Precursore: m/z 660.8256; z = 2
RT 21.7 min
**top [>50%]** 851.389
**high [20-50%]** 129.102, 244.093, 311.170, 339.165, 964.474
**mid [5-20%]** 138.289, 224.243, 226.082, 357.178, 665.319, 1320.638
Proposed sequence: ENLLGEEGQGFK (fairly confident, 90%)
Modifications: none
Molecular formula: C57H89N15O21
Calculated mass: 1319.6357 Da
Error: +0.7 ppm
Matched intensity: 85%
Cleavages seen: 4 of 11
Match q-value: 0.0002
Identified fragments:
y1-H2O	129.102
b2-H2O	226.082
b2	244.093
b3-H2O	339.165
b3	357.178
y6	665.319
y8	851.389
y9	964.474
precursor	1320.638

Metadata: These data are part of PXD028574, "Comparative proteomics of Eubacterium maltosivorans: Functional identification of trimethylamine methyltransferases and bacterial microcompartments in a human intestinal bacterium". Biological source: Eubacterium maltosivorans. Cell pellets were sonicated, reduced (DTT), denatured (urea), alkylated (acrylamide), cleaned up by PAC on speedbeads, trypsin-digested overnight; peptides analysed by nanoLC-MS/MS on an Orbitrap Exploris 480. The sample: material: cells; medium: basal medium with 2.5 g/L peptone and 2.5 g/L yeast extract; time: late exponential phase. The proteins were cleaved with trypsin. Instrument: Orbitrap Exploris 480; fragmentation: HCD.